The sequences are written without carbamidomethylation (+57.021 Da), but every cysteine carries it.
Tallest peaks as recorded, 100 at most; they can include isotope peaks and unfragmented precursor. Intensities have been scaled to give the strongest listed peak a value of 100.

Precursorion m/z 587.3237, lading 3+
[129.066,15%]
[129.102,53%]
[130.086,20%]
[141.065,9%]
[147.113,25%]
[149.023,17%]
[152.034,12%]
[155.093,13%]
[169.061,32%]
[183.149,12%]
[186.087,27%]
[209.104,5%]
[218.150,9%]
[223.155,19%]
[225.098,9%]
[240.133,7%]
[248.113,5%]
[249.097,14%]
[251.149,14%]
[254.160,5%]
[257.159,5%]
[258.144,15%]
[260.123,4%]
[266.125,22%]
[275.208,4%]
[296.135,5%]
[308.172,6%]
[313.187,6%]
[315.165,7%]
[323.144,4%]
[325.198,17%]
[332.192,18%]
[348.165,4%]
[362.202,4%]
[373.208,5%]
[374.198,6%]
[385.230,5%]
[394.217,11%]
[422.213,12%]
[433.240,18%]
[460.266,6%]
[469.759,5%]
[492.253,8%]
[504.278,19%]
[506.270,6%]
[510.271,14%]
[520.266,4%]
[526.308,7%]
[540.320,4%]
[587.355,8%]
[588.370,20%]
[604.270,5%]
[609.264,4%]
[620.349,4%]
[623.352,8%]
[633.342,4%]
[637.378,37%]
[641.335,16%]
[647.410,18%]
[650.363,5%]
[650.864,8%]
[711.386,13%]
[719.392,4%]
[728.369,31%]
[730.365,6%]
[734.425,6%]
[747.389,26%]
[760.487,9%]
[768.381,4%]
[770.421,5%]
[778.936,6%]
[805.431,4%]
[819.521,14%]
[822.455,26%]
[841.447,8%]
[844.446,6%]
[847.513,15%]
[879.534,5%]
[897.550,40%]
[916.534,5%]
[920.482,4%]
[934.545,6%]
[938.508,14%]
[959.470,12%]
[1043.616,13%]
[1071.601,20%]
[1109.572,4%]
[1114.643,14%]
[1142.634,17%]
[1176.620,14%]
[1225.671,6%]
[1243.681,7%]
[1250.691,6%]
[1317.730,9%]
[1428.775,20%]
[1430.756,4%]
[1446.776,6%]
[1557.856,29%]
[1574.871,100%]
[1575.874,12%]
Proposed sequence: GQPARPSKPISHATGQK
ID confidence: 0.99
PTMs: none
Molecular formula: C75H126N26O23
Calculated mass: 1758.9489 Da
Intensity explained: 49%
Cleavages seen: 10 of 16
Protein match: Erythrocyte membrane protein, putative (A0A5K4F7L8)
Position in protein: 497-513
Species: Schistosoma mansoni
Order not shown by the fragments: G1-Q2, P3-R5, P6-K8, G15-Q16
Labelled peaks:
147.113  y_1
332.192  y_3
433.240  y_4
504.278  y_5
641.335  y_6
728.369  y_7
841.447  y_8
938.508  y_9
469.759  y_9++
1250.691  y_12
1574.871  y_15
186.087  b_2
510.271  b_5
822.455  b_8
460.266  b_9++
1428.775  b_14
129.102  y_1-H2O
130.086  y_1-NH3
257.159  y_2-H2O
258.144  y_2-NH3
315.165  y_3-NH3
920.482  y_9-H2O
1557.856  y_15-NH3
778.936  y_15-H2O++
169.061  b_2-NH3
805.431  b_8-NH3
296.135  internal SHA
313.187  internal PSK
325.198  internal PAR
506.270  internal PISHA
637.378  internal PARPSK
1575.874  y_15 M+1
Probable second peptide in the scan: RPHEINPNAK/2 at m/z 588.32, with y_2 218.150, b_2 254.160, b_4 520.266, b_5 633.342, b_6 747.389, b_7 844.446

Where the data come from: Species of origin: Schistosoma mansoni. Experimental condition: material: male head; time: adult, 45 days after mouse infection; sex: male. The digestion used trypsin.